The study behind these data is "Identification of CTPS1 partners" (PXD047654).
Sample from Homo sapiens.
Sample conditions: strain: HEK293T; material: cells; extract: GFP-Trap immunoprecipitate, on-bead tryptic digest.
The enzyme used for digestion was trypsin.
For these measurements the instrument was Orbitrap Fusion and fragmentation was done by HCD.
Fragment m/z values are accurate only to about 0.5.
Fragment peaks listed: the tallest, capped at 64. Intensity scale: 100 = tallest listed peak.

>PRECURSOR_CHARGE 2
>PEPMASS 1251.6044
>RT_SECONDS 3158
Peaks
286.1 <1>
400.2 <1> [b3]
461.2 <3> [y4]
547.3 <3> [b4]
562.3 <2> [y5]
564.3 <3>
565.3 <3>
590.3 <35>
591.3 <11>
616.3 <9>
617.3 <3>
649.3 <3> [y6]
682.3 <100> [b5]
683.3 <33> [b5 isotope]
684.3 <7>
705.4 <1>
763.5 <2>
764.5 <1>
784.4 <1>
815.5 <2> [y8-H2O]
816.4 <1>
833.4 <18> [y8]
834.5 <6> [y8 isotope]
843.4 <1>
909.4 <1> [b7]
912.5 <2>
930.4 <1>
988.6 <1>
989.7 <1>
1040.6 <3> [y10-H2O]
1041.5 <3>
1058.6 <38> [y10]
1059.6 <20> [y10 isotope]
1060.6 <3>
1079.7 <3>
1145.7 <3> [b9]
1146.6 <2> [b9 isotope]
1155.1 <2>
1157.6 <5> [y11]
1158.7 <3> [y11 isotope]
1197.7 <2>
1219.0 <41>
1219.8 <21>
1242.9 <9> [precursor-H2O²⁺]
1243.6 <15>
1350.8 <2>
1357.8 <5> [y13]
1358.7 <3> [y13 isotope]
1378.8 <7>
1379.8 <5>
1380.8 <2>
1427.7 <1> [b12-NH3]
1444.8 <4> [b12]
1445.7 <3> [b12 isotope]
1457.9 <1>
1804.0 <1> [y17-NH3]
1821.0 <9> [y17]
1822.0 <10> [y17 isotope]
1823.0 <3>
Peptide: RENFC[Dioxidation]NIHVSLVPQPSSTGEQK
Conf.: 90%
Mods: dioxidation on C5; Error: -1.1 ppm; Cleavages seen: 11 of 21; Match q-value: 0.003; From protein: CTP synthase 1 (CTPS1, P17812); Position in protein: 172-193; Neutral mass: 2501.194 Da